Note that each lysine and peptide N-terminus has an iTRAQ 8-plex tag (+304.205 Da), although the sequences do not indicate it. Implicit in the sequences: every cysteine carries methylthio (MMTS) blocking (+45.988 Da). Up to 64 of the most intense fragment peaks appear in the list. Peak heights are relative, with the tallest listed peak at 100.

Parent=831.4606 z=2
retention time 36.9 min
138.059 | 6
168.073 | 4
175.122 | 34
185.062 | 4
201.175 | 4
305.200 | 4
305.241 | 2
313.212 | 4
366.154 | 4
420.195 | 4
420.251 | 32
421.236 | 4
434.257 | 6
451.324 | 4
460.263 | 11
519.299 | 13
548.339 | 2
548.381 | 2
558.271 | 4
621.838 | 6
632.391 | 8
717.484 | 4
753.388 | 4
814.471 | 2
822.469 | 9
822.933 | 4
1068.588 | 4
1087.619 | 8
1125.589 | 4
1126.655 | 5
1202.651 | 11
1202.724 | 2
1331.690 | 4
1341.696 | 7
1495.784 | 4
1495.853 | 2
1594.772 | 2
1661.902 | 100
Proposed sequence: DVLLQVDDERR
Assignment confidence: almost certain
Close rivals: none
Modifications: only the fixed ones
Molecular formula: C63[13C]7H120N21[15N]O24
Calculated mass: 1660.9051 Da
Precursor mass error: +0.9 ppm
Intensity explained: 63%
Bonds covered: 7 of 10
Source protein: Myosin-9 (MYH9, P35579)
Position in protein: 1846-1856
Organism: Homo sapiens
Observed mass: 1660.907 Da
Stretches of unproven order: L4-D7
What each peak is: 175.12: y1, 460.26: y3, 621.84: y10++, 519.30: b2, 632.39: b3, 1087.62: b7, 1202.65: b8, 1331.69: b9, 558.27: y4-NH3, 1125.59: y9-H2O, 822.47: precursor-H2O++, 822.93: precursor-NH3++, 1661.90: precursor

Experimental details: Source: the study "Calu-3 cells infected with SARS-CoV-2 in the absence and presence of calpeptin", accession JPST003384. The sample was sourced from Homo sapiens. The peptides result from digestion with trypsin. The experiment used TripleTOF 5600 as its mass spectrometer.